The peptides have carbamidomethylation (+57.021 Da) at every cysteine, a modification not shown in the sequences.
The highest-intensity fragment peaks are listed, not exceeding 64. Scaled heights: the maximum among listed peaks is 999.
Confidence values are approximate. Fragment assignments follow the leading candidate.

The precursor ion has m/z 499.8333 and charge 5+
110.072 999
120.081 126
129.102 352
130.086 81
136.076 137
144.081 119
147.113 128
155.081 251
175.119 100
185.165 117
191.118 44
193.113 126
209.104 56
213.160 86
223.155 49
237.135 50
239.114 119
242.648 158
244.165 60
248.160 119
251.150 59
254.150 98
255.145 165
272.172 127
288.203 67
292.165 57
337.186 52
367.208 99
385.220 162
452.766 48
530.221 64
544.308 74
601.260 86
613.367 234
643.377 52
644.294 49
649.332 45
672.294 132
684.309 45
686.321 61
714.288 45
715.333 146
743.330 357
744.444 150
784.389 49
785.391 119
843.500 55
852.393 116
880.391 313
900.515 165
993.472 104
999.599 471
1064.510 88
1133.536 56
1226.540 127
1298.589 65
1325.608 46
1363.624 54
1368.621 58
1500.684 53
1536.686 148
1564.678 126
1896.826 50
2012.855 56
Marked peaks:
ion	m/z
y1 +K	147.113
y2 +T	248.160
y3 +H	385.220
y3++	193.113
y4++ +V	242.648
b4	530.221
b5 +A	601.260
b6 +A	672.294
b7 +A	743.330
b8 +H	880.391
b9 +L	993.472
b10 +A	1064.510
b12 +SM(ox)	1298.589
b14 +EH	1564.678
b17 +AFN	1896.826
y1-H2O	129.102
y1-NH3	130.086
y3-H2O	367.208
b11-H2O	1133.536
b13-CH4SO	1363.624
b14-CH4SO	1500.684
a7	715.333
a8	852.393
a14	1536.686
internal AH	209.104
internal HL-CO	223.155
internal VH	237.135
internal HT	239.114
internal HL	251.150
immonium H	110.072
immonium F	120.081
Likeliest peptide: ERDEAAAHLASM(ox)EHAFNDVHTK - very high, 99%
Chemical formula: C104H159N33O37S | Monoisotopic mass: 2494.1295 Da | Precursor error: +0.2 ppm | Intensity explained: 58% | Neutral mass: 2494.130 Da

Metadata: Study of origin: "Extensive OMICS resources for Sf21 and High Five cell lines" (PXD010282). The study covers Spodoptera frugiperda and Trichoplusia ni. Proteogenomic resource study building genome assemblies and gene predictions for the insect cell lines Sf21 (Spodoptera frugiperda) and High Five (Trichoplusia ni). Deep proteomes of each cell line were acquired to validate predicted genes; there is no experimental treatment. The sample was digested using trypsin. Fragment peaks have been charge-reduced to 1+ wherever their charge could be determined.